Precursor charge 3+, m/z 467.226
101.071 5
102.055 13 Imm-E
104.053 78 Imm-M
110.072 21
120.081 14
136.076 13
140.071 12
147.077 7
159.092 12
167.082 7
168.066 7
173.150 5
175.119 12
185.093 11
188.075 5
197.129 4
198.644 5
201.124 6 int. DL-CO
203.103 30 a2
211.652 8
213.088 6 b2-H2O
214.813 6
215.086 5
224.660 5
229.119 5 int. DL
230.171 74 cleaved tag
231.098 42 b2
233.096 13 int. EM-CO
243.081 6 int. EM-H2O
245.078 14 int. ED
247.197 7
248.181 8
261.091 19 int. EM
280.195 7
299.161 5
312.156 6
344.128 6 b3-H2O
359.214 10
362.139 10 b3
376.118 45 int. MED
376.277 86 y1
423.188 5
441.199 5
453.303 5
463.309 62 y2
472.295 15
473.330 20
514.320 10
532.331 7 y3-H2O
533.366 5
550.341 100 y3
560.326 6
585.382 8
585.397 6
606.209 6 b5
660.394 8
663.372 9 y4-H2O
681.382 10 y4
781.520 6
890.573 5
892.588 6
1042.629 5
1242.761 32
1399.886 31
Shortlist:
  TEMEDLMSSK(tmt) 99%
Mods: a TMT 6/10/11-plex tag on K10
Molecular formula: C54[13C]4H99N12[15N]O22S2
Bond coverage: 7 of 9
Protein match: Myosin-9 (MYH9, P35579)
Taxon: Homo sapiens
Measured neutral mass: 1398.656 Da
Order not shown by the fragments: T1-E2, E4-D5

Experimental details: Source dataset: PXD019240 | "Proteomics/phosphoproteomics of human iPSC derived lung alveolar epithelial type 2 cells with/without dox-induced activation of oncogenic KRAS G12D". Species sampled: Homo sapiens. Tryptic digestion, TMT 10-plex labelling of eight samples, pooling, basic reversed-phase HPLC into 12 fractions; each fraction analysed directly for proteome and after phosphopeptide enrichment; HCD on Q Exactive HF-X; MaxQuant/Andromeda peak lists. Conditions of this sample: strain: iPSC line with NKX2-1 GFP and SFTPC tdTomato reporters; material: iPSC-derived alveolar epithelial type 2 cells; genotype: doxycycline-inducible KRAS G12D in AAVS1; extract: whole proteome; tmt mix: doxycycline vs vehicle. Enzymatic digestion was performed using trypsin. These spectra were measured on Q Exactive HF-X. Charge deconvolution was applied to those fragments whose charge was readable.